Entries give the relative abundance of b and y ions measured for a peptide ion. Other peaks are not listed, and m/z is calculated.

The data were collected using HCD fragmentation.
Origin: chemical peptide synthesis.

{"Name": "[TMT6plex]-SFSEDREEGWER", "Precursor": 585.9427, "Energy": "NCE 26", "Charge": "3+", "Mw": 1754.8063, "peaks": [[175.119, 28, "y1"], [304.162, 2, "y2"], [317.202, 2, "b1"], [464.271, 3, "b2"], [476.240, 8, "b6^2"], [481.228, 43, "y7^2"], [490.241, 2, "y3"], [538.741, 100, "y8^2"], [540.762, 5, "b7^2"], [547.262, 14, "y4"], [551.303, 4, "b3"], [605.283, 17, "b8^2"], [633.794, 4, "b9^2"], [676.305, 5, "y5"], [680.345, 38, "b4"], [720.313, 2, "y11^2"], [726.833, 11, "b10^2"], [791.355, 39, "b11^2"], [795.372, 14, "b5"], [805.348, 4, "y6"]]}

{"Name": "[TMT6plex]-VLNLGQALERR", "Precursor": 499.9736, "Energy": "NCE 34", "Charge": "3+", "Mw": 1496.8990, "peaks": [[166.114, 100, "y2^2"], [175.119, 30, "y1"], [329.239, 10, "b1"], [442.323, 20, "b2"], [556.366, 60, "b3"], [585.341, 20, "y10^2"], [662.401, 20, "b10^2"], [669.450, 10, "b4"], [726.471, 20, "b5"]]}

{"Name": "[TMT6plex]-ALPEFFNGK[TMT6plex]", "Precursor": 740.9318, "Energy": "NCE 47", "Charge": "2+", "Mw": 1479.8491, "peaks": [[301.207, 100, "b1"], [376.276, 9, "y1"], [414.291, 28, "b2"], [433.297, 12, "y2"], [511.344, 1, "b3"], [547.340, 10, "y3"], [640.387, 9, "b4"], [694.409, 6, "y4"], [787.455, 2, "b5"], [841.477, 3, "y5"], [1067.572, 2, "y7"]]}

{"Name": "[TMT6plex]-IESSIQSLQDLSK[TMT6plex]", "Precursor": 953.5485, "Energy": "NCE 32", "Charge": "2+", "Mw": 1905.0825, "peaks": [[343.254, 47, "b1"], [376.276, 41, "y1"], [463.308, 46, "y2"], [472.297, 54, "b2"], [559.329, 25, "b3"], [576.392, 100, "y3"], [646.361, 40, "b4"], [674.388, 2, "y10^2"], [691.419, 32, "y4"], [759.445, 41, "b5"], [819.477, 33, "y5"], [887.504, 47, "b6"], [932.561, 21, "y6"], [974.536, 27, "b7"], [1019.593, 43, "y7"], [1087.620, 19, "b8"], [1147.652, 34, "y8"], [1215.678, 15, "b9"], [1260.736, 13, "y9"], [1330.705, 52, "b10"], [1347.768, 13, "y10"], [1434.800, 23, "y11"], [1443.789, 14, "b11"], [1530.821, 9, "b12"], [1563.843, 26, "y12"]]}

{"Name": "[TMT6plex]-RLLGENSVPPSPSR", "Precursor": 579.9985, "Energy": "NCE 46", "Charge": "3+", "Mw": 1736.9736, "peaks": [[175.119, 51, "y1"], [180.106, 1, "y3^2"], [193.639, 12, "b1^2"], [250.181, 3, "b2^2"], [262.151, 4, "y2"], [272.148, 10, "y5^2"], [306.723, 3, "b3^2"], [320.674, 8, "y6^2"], [335.234, 8, "b4^2"], [359.204, 37, "y3"], [386.271, 24, "b1"], [399.755, 43, "b5^2"], [446.236, 26, "y4"], [456.777, 55, "b6^2"], [499.355, 3, "b2"], [500.293, 25, "b7^2"], [543.289, 100, "y5"], [549.827, 4, "b8^2"], [598.353, 1, "b9^2"], [612.439, 3, "b3"], [640.341, 98, "y6"], [669.461, 5, "b4"], [739.410, 4, "y7"], [798.503, 21, "b5"], [826.442, 4, "y8"], [912.546, 23, "b6"], [940.485, 2, "y9"], [999.578, 12, "b7"]]}

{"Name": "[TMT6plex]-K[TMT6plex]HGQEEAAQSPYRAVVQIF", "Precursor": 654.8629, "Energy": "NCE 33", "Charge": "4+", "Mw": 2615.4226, "peaks": [[166.086, 39, "y1"], [279.170, 17, "y2"], [294.218, 3, "b1^2"], [362.747, 6, "b2^2"], [389.889, 4, "b6^3"], [391.258, 1, "b3^2"], [413.568, 6, "b7^3"], [437.247, 3, "b8^3"], [455.287, 4, "b4^2"], [508.944, 1, "b10^3"], [519.808, 8, "b5^2"], [584.330, 19, "b6^2"], [587.428, 3, "b1"], [619.848, 28, "b7^2"], [647.683, 7, "b13^3"], [671.362, 22, "b14^3"], [704.385, 56, "b15^3"], [719.396, 12, "b9^2"], [737.408, 69, "b16^3"], [762.912, 7, "b10^2"], [780.094, 100, "b17^3"], [817.788, 3, "b18^3"], [1056.073, 6, "b15^2"], [1092.620, 6, "y9"], [1105.608, 8, "b16^2"], [1169.637, 6, "b17^2"]]}

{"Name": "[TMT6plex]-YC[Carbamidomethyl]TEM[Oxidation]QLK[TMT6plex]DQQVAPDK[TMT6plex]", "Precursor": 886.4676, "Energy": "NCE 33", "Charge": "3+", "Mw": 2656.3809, "peaks": [[294.681, 2, "y3^2"], [376.276, 100, "y1"], [393.234, 26, "b1"], [491.303, 5, "y2"], [553.264, 11, "b2"], [588.355, 100, "y3"], [654.312, 5, "b3"], [659.393, 69, "y4"], [743.935, 14, "y9^2"], [758.461, 27, "y5"], [764.899, 16, "b8^2"], [783.354, 16, "b4"], [800.477, 8, "y10^2"], [822.412, 41, "b9^2"], [864.506, 9, "y11^2"], [938.024, 3, "y12^2"], [950.471, 21, "b11^2"], [1000.005, 15, "b12^2"], [1014.578, 23, "y7"], [1035.524, 19, "b13^2"], [1058.448, 2, "b6"], [1129.605, 9, "y8"], [1133.085, 4, "y15^2"], [1141.563, 9, "b15^2"]]}

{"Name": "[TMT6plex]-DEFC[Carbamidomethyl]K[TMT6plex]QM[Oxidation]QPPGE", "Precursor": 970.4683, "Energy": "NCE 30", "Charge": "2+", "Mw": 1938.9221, "peaks": [[302.135, 21, "y3"], [345.197, 8, "b1"], [399.187, 100, "y4"], [474.240, 6, "b2"], [621.308, 3, "b3"], [633.831, 10, "b6^2"], [707.349, 9, "b7^2"], [771.378, 40, "b8^2"], [781.339, 2, "b4"], [819.905, 7, "b9^2"], [896.942, 3, "b11^2"], [1138.597, 2, "b5"], [1266.655, 4, "b6"], [1413.691, 2, "b7"], [1541.749, 7, "b8"]]}